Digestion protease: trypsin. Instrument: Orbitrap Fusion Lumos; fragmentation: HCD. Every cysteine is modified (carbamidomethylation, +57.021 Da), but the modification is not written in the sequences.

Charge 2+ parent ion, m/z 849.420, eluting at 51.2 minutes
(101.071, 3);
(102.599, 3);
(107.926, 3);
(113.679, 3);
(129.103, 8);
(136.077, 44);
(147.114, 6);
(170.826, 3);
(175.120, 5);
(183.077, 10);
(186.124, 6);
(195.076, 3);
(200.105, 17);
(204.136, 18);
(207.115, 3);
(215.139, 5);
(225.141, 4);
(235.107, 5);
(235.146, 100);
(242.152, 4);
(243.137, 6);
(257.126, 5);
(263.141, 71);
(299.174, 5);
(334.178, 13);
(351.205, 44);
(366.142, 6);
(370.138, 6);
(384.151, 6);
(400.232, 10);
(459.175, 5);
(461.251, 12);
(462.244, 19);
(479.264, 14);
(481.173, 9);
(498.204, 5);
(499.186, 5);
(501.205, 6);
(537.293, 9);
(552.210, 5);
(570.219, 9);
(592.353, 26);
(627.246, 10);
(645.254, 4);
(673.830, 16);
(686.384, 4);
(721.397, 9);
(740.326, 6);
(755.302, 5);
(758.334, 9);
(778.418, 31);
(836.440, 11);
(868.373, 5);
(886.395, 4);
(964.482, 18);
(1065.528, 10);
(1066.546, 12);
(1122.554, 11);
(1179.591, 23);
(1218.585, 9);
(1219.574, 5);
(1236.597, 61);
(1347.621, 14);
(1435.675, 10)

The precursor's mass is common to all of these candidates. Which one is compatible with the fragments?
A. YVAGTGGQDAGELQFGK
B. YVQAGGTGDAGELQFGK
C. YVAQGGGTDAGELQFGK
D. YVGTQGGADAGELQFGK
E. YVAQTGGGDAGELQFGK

Result: C, YVAQGGGTDAGELQFGK. Matched ions (b and y): 13 for A, 14 for B, 16 for C, 12 for D and 14 for E.

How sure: almost certain
Matched peaks:
mz,ion
101.071,imm(Q)
129.103,y1-H2O+
136.077,imm(Y)
147.114,y1+
186.124,y2-H2O+
200.105,internal AQ
204.136,y2+
215.139,internal EL-CO
235.146,a2+
242.152,internal LQ
243.137,internal EL
257.126,internal AQG
263.141,b2+
299.174,internal VAQ
334.178,b3+
351.205,y3+
462.244,b4+
479.264,y4+
592.353,y5+
673.830,y14-H2O++
721.397,y6+
778.418,y7+
964.482,y9+
1065.528,y10+
1122.554,y11+
1179.591,y12+
1218.585,y13-H2O+
1219.574,b13+
1236.597,y13+
1347.621,b14+
1435.675,y15+